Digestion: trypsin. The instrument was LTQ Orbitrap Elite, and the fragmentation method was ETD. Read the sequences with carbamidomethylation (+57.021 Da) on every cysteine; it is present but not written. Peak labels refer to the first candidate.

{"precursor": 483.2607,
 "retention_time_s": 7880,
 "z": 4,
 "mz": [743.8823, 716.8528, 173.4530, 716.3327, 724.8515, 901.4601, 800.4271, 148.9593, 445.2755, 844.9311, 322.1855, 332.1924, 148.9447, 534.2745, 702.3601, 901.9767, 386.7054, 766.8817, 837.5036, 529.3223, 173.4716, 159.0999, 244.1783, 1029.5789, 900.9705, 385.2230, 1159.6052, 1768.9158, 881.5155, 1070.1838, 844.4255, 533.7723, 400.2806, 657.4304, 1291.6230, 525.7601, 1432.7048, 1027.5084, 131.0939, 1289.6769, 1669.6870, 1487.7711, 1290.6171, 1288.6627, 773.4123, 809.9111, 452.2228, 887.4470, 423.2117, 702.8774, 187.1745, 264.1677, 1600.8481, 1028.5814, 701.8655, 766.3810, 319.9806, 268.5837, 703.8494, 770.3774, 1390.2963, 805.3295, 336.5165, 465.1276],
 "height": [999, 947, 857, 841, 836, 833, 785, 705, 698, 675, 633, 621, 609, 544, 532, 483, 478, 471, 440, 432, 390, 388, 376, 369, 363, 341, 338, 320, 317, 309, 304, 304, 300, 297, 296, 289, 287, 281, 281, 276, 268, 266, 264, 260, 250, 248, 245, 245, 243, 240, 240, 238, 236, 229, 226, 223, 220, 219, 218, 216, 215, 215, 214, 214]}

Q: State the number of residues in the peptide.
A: 16 residues.

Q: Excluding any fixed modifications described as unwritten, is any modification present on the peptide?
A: No, there is none to report.

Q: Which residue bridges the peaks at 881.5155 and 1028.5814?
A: The gap is 147.0659, which matches phenylalanine (F), residue mass 147.0684.

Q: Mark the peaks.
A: [(131.0939, "z1"), (244.1783, "z2"), (322.1855, "z5^2"), (332.1924, "c3"), (386.7054, "z6^2"), (400.2806, "z3"), (445.2755, "c4"), (452.2228, "z7^2"), (525.7601, "z8^2"), (529.3223, "z4"), (657.4304, "c6"), (701.8655, "c12^2"), (743.8823, "z12^2"), (766.3810, "c13^2"), (773.4123, "z6+1"), (800.4271, "z13^2"), (844.4255, "c14^2"), (881.5155, "c8"), (900.9705, "c15^2"), (1028.5814, "c9"), (1288.6627, "c11"), (1289.6769, "c11 iso1"), (1290.6171, "y10"), (1291.6230, "y10 iso1"), (1487.7711, "z12+1"), (1600.8481, "z13+1")]

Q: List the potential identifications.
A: SLNLLVSHFMENERLK (confidence 99%)

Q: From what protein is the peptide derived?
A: Ephexin-1 (Ngef, Q8CHT1), residues 291 to 306.